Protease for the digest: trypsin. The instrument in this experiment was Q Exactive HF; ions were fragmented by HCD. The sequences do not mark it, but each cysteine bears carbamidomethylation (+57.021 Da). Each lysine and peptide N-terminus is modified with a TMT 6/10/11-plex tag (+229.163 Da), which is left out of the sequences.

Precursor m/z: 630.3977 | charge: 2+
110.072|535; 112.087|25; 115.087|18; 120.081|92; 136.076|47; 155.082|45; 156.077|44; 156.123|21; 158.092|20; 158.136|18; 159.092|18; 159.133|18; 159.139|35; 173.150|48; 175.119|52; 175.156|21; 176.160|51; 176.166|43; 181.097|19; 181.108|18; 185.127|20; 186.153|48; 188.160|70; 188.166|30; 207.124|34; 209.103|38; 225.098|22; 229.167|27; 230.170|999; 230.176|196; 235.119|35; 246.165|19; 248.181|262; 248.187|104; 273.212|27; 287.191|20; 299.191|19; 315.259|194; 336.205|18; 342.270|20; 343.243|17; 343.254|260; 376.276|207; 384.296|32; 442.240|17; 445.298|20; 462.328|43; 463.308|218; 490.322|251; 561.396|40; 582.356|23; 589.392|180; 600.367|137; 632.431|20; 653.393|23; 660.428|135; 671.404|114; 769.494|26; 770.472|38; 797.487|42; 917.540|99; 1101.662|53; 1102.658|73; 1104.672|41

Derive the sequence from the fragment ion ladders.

Precursor at m/z 630.3977 and 2+, hence neutral mass 1258.781 Da.

Starting from water plus a proton (19.018), the y series reads from the C-terminus:
y1 376.276: +357.258 = K(+229.16)
y2 463.308: +87.032 = S
y3 600.367: +137.059 = H
y4 671.404: +71.037 = A
y5 770.472: +99.068 = V
y6 917.540: +147.068 = F
Delta (MH+ - last y): 342.25 = L/I with the terminal +229.16

b ladder (N-terminus first), start = proton (1.007):
b1 343.254: +342.247 = L/I with the terminal +229.16
b2 490.322: +147.068 = F
b3 589.392: +99.070 = V
b4 660.428: +71.036 = A
b5 797.487: +137.059 = H
MH+ less water exceeds the last b ion by 444.29, corresponding to tentatively K(+229.16) + S, order unknown

Result: IFVAHSK, 1258.780 Da (calculated). The steps do not tell L from I, so the letters chosen there are not shown by the ladders.

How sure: 0.99
Peak labels:
376.276: y1
463.308: y2
600.367: y3
671.404: y4
336.205: y4^2
770.472: y5
917.540: y6
343.254: b1
490.322: b2
589.392: b3
660.428: b4
797.487: b5
445.298: y2-18
582.356: y3-18
653.393: y4-18
315.259: a1
462.328: a2
561.396: a3
632.431: a4
769.494: a5
181.108: AH-28 internal
209.103: AH internal
225.098: HS internal
110.072: imm H
120.081: imm F
230.170: tag ion